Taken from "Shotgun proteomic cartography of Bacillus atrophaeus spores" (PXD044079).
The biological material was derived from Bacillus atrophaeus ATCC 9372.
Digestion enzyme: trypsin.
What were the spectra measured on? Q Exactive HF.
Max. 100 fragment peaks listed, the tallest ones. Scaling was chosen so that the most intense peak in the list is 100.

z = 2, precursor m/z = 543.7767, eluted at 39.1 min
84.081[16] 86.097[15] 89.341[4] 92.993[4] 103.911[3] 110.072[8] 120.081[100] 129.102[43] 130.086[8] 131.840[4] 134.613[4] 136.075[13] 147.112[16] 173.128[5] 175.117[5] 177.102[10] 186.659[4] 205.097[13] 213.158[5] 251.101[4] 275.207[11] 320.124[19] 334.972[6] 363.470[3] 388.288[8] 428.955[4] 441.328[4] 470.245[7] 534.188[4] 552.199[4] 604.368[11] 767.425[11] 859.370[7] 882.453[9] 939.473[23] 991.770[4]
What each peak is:
147.11,y1
275.21,y2
388.29,y3
604.37,y5
767.43,y6
882.45,y7
939.47,y8
470.25,y8 2+
205.10,b2
320.12,b3
129.10,y1-H2O
130.09,y1-NH3
552.20,b5-H2O
177.10,a2
251.10,internal-YS
84.08,imm K-NH3
86.10,imm L/I
120.08,imm F
136.08,imm Y
Sequence: FGDYSEIKK
Probability: 99%
Runners-up: none found
Mods: none
Theoretical neutral mass: 1085.5393 Da
Intensity explained: 82%
Backbone bonds with an ion: 7 of 8
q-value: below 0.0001
Organism: Bacillus atrophaeus
Residues whose order the peaks leave open: S5-E6